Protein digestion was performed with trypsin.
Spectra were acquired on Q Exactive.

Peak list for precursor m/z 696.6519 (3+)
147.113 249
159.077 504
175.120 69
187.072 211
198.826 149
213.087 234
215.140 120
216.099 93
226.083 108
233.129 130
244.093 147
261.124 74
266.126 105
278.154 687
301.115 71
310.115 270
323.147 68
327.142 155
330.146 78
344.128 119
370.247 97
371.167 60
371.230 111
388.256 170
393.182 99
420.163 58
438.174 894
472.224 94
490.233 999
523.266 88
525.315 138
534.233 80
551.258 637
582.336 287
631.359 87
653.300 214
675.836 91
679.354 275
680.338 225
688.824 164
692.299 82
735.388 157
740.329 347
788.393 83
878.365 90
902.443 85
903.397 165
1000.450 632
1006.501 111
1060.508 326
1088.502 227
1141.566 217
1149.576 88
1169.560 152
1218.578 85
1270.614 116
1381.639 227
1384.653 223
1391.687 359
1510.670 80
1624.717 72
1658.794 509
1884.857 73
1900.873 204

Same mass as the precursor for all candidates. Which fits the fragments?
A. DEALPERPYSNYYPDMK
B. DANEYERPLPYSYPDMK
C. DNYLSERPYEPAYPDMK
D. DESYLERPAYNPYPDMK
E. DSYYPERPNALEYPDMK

DANEYERPLPYSYPDMK, labeled B. Number of matched b and y ions: 5 for A, 13 for B, 5 for C, 5 for D and 5 for E.

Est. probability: 99%
Assignments: 147.113 y(1)+, 159.077 a(2)+, 187.072 b(2)+, 278.154 y(2)+, 301.115 b(3)+, 344.128 int(PDM), 393.182 y(3)+, 472.224 y(4)-H2O+, 490.233 y(4)+, 653.300 y(5)+, 740.329 y(6)+, 878.365 b(7)+, 903.397 y(7)+, 1000.450 y(8)+, 1060.508 a(9)+, 1088.502 b(9)+, 1658.794 y(13)+, 1884.857 y(15)-NH3+